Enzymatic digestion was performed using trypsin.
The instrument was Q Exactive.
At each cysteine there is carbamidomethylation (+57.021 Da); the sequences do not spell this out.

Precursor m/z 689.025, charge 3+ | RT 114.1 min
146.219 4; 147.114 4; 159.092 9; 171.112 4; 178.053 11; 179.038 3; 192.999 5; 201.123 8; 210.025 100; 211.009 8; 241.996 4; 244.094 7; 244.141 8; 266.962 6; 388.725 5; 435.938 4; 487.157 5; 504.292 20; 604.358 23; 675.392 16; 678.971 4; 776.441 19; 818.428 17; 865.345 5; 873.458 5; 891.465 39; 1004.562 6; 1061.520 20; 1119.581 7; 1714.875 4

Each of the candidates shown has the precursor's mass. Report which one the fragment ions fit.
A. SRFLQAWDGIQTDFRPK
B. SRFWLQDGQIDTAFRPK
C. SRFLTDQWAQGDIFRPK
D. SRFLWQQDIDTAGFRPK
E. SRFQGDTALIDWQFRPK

The answer is SRFLWQQDIDTAGFRPK, option D.

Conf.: confident, 99%
Labelled peaks: 147.11 (y1); 604.36 (y5); 675.39 (y6); 776.44 (y7); 388.73 (y7++); 891.47 (y8); 1004.56 (y9); 1119.58 (y10); 244.14 (b2); 504.29 (b4); 818.43 (b6); 1061.52 (b8); 873.46 (y8-H2O); 244.09 (internal QD); 159.09 (imm W)